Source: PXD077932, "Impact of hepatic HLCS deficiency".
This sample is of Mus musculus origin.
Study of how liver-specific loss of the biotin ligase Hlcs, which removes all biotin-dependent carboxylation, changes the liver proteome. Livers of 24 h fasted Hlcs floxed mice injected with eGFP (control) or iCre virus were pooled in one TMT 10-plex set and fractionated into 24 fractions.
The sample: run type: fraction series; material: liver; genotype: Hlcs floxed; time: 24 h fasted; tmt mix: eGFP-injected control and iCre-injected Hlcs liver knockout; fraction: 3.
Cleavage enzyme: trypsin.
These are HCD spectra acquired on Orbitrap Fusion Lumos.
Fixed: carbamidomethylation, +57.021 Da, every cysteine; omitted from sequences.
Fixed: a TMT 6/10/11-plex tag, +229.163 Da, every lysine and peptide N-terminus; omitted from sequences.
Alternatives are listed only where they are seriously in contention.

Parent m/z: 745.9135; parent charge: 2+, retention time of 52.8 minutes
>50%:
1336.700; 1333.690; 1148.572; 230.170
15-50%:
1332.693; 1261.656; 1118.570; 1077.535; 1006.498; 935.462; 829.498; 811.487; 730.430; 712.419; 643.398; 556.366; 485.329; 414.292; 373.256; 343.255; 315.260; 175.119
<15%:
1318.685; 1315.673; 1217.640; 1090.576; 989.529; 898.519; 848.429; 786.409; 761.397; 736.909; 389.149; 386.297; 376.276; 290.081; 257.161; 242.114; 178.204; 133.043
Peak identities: y1+ = 175.12; y3+ = 373.26; y6+ = 761.40; y7+ = 848.43; y8+ = 935.46; y9+ = 1006.50; y10+ = 1077.54; y11+ = 1148.57; b1+ = 343.26; b2+ = 414.29; b3+ = 485.33; b4+ = 556.37; b5+ = 643.40; b6+ = 730.43; b7+ = 829.50; b8+ = 989.53; b9+ = 1118.57; b10+ = 1217.64; y2-NH3+ = 257.16; b6-H2O+ = 712.42; b7-H2O+ = 811.49; a1+ = 315.26; a2+ = 386.30; a9+ = 1090.58; prec-H2O++ = 736.91; internal-CE = 290.08; internal-VCE = 389.15; C(cam) immonium = 133.04; intact tag = 230.17
Best candidate: LAAASSVCEVVR - very strong
Formula: C60[13C]4H112N17[15N]O20S; Calculated monoisotopic mass: 1489.8126 Da; Share of listed intensity explained: 70%; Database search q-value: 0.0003; Protein's organism: Mus musculus; Measured neutral mass: 1489.812 Da; Order not fixed by the main ion series: none